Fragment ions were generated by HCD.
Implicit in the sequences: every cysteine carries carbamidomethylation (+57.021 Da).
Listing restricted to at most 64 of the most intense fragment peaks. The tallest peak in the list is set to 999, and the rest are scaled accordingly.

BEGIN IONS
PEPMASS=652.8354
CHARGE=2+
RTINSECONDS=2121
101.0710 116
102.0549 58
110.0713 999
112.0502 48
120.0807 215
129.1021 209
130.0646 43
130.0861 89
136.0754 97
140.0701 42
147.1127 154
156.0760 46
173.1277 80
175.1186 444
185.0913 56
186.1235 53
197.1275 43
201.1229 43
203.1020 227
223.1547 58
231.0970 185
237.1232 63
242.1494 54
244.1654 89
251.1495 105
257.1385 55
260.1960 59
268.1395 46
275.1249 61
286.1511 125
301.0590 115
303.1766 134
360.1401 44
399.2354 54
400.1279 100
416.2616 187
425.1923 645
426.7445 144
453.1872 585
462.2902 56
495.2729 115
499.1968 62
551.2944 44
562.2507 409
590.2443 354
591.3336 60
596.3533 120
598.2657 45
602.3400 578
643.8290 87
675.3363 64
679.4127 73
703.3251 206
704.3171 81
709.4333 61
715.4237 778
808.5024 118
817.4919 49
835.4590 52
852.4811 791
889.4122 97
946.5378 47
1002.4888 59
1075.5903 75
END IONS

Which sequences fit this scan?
{"[Gln->pyro-Glu]-QGFHHLWLQR": "confident, 99%"}

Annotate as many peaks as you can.
101.0710 imm. Q
110.0713 imm. H
120.0807 imm. F
175.1186 y1
223.1547 int HL-CO
242.1494 int LQ
251.1495 int HL
275.1249 int HH
286.1511 y2-NH3
303.1766 y2
399.2354 y3-NH3
416.2616 y3
425.1923 a4
426.7445 y6^2+
453.1872 b4
495.2729 y7^2+
562.2507 a5
590.2443 b5
602.3400 y4
643.8290 precursor-H2O^2+
675.3363 a6
703.3251 b6
715.4237 y5
835.4590 y6-NH3
852.4811 y6
889.4122 b7
1002.4888 b8

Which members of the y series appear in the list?
y1, y2, y3, y4, y5, y6 and y7.